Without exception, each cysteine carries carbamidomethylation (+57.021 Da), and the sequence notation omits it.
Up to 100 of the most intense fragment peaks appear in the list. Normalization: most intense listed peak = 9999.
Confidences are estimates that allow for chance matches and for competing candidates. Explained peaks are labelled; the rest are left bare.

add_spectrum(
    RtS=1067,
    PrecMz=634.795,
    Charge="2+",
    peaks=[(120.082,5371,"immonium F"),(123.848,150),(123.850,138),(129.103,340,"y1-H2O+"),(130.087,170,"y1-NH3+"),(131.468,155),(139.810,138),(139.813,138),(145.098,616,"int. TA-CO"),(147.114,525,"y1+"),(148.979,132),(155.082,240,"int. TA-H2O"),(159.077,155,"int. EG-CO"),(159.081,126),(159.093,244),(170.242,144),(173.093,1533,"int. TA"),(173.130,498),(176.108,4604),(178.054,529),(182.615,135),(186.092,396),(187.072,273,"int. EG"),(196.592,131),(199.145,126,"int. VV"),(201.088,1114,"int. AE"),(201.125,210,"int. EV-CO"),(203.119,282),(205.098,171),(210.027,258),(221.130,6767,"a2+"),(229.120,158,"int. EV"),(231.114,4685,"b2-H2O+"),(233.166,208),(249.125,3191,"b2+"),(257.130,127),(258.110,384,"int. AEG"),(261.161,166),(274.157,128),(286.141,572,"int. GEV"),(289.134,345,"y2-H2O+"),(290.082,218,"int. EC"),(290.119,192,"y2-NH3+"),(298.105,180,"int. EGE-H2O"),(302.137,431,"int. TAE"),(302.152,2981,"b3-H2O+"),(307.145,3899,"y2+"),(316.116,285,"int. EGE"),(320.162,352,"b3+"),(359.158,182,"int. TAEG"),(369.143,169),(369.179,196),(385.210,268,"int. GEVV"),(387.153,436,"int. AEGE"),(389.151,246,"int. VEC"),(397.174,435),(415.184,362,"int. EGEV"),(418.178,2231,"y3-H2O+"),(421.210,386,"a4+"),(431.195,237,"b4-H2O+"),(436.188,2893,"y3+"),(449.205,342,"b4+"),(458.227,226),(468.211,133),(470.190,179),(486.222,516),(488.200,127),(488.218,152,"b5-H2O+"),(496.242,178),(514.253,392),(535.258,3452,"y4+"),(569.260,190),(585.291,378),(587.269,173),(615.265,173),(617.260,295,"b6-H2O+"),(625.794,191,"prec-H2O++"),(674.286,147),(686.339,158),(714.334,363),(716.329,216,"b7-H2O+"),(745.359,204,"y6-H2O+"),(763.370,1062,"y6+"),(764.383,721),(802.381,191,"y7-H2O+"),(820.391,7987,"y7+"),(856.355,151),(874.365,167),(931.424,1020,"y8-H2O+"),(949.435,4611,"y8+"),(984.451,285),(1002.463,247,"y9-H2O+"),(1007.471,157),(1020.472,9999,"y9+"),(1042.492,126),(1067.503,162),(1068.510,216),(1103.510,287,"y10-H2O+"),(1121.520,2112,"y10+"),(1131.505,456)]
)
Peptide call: FTAEGEVVECK
ID confidence: 0.99
Competing matches: -
Molecular formula: C54H85N13O20S
Intensity explained: 83%
Protein match: Putative beta-lactamase-inhibitor-like PepSY-like domain-containing protein (KsCSTR_11970, Q1PYA3)
Species: Kuenenia stuttgartiensis
Measured neutral mass: 1267.575 Da

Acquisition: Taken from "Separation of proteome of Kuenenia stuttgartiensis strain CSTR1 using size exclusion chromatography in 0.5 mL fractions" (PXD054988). Species: Candidatus Kuenenia stuttgartensis. The sample: run type: fraction series; strain: CSTR1; material: cell extract; extract: size exclusion fraction F17 (0.5 mL); fraction: F17. Digest: trypsin. The mass spectrometer used was Orbitrap Fusion, with HCD as the fragmentation method.